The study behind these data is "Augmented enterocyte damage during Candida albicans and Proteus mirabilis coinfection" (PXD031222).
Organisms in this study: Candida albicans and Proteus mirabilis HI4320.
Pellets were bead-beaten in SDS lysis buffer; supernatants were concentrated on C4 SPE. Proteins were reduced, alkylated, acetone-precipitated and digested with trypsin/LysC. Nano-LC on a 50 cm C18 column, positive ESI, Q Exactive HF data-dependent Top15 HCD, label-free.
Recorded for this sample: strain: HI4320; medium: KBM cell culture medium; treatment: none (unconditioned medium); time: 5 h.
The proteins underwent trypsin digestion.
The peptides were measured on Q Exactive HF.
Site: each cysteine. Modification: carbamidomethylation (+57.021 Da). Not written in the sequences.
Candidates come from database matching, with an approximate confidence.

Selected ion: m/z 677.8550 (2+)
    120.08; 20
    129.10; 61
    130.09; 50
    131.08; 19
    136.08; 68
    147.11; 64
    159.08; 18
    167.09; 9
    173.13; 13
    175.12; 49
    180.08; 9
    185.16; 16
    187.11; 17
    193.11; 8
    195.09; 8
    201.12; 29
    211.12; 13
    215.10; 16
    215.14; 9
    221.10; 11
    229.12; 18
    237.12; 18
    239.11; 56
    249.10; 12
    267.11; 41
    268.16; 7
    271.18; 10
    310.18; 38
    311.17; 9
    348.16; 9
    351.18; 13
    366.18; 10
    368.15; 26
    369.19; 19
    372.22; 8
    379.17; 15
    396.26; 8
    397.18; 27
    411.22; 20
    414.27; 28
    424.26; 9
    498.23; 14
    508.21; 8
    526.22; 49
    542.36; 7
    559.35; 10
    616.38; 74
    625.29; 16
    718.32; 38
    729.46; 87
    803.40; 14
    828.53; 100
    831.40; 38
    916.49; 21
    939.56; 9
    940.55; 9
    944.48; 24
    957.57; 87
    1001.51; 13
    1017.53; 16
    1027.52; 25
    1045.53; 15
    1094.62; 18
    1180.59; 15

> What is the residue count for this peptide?
Length: 11 residues.

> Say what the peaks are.
y1-H2O = 129.10, y1-NH3 = 130.09, immonium Y = 136.08, y1 = 147.11, a2 = 173.13, b2 = 201.12, y2 = 310.18, y3 = 411.22, b6 = 718.32, a7 = 803.40, b7 = 831.40, a8 = 916.49, b8 = 944.48, a9 = 1017.53, b9-H2O = 1027.52, b9 = 1045.53

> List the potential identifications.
{"LSMDRDIITYK": "confident, 99%"}
Another precursor seems to contribute: SATHEVLGGLTLR [z=2] - b2 = 159.08, y1 = 175.12, b4 = 397.18, b5 = 526.22, y5 = 559.35, y6 = 616.38, b6 = 625.29, y7 = 729.46, y8 = 828.53, y9 = 957.57, y10 = 1094.62